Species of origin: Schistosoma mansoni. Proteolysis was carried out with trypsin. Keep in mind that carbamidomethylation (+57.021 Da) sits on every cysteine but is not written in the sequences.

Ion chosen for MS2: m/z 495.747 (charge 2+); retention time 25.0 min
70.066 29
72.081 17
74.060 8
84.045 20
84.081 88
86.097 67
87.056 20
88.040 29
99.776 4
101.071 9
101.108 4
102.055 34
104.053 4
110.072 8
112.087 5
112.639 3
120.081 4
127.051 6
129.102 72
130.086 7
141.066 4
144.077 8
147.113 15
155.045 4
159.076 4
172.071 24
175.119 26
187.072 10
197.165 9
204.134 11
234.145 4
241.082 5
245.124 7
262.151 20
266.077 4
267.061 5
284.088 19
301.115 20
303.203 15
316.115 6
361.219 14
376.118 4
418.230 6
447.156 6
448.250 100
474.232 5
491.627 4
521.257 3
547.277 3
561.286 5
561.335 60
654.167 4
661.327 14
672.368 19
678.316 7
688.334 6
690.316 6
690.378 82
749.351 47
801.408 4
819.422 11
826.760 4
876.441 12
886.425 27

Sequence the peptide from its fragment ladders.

The 2+ precursor at m/z 495.747 corresponds to a neutral mass of 989.479 Da.

y series (read from the C-terminus; start 19.018, water plus a proton):
y1 175.119: +156.101 = R
y2 262.151: +87.032 = S
y3 361.219: +99.068 = V
y4 448.250: +87.031 = S
y5 561.335: +113.085 = L/I
y6 690.378: +129.043 = E
y7 819.422: +129.044 = E
y8 876.441: +57.019 = G
From: last y ion; to: whole peptide (MH+); difference: 114.05 = N

Here is the b series, read from the N-terminus and starting from a proton (1.007):
b2 172.071: +171.064 = perhaps G + N (order unknown)
b3 301.115: +129.044 = E

The matched peptide reads NGEEISVSR and has a calculated mass of 989.478 Da. The ladders do not distinguish L from I.

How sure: near certain
Peak annotations:
y4: 448.250
y6: 690.378
immonium L/I: 86.097
y5: 561.335
immonium E: 102.055
y1: 175.119
b2: 172.071
a1: 87.056
immonium E-H2O: 84.045
y2: 262.151
b3: 301.115
b3-NH3: 284.088
y6-H2O: 672.368
immonium V: 72.081
y3: 361.219
y8: 876.441
y7: 819.422
internal GE: 187.072
a2: 144.077
y2-NH3: 245.124
internal GEE: 316.115
immonium R-NH3: 112.087
b2-NH3: 155.045
y7-H2O: 801.408
internal GE-CO: 159.076